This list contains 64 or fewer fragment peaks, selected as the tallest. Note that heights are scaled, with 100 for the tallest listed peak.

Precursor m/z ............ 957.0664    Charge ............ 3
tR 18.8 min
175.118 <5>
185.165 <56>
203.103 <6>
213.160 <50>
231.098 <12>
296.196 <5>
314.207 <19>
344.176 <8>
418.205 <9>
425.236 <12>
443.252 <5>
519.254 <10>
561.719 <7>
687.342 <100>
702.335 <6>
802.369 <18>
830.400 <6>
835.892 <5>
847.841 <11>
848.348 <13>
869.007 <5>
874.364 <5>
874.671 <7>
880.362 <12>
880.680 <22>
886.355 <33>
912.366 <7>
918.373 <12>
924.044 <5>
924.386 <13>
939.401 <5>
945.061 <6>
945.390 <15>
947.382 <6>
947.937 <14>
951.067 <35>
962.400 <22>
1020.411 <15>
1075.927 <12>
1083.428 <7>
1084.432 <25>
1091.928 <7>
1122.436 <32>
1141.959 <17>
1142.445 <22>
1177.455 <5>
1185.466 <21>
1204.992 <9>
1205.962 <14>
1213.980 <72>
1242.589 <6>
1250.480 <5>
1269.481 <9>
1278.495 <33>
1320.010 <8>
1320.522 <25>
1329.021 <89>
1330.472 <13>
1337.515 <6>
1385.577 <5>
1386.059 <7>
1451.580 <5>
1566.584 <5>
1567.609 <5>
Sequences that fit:
1. VLTEGSDQESEKDNSQC[+57.0215]C[+57.0215]DPATNER, 0.99
Mods: carbamidomethylation on C17 and carbamidomethylation on C18; Chemical formula: C110H177N35O51S2; Monoisotopic mass: 2868.1774 Da; Intensity explained: 85%; Backbone bonds with an ion: 21 of 24; Neutral mass: 2868.177 Da
Peaks accounted for:
687.342	y6
1329.021	y23^2
1213.980	y21^2
185.165	a2
213.160	b2
951.067	prec-H2O^3
886.355	y23^3
1278.495	y22^2
1122.436	y9
1084.432	y18^2
1320.522	y23-NH3^2
962.400	y8
1185.466	y20^2
314.207	b3
802.369	y7
1141.959	y19^2
945.390	y8-NH3
1020.411	y17^2
848.348	y14^2 iso1
924.386	y24^3 iso1
425.236	b4-H2O
231.098	int TE
1075.927	y18-NH3^2
847.841	y14^2
519.254	y4
1269.481	y22-H2O^2
1204.992	y21-H2O^2
418.205	y3
1320.010	y23-H2O^2
344.176	y6^2
1083.428	b19-NH3^2
1091.928	b19^2
561.719	y9^2
912.366	y15^2
947.382	y16-NH3^2
702.335	b7
830.400	b8
1337.515	y11
203.103	int TE-CO
175.118	y1
1451.580	y12
1250.480	y10
1385.577	y24^2
1566.584	y13
296.196	b3-H2O
924.044	y24^3
443.252	b4

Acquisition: Recorded for this sample: run type: standard. Ions fragmented via HCD. Source: synthetic peptides.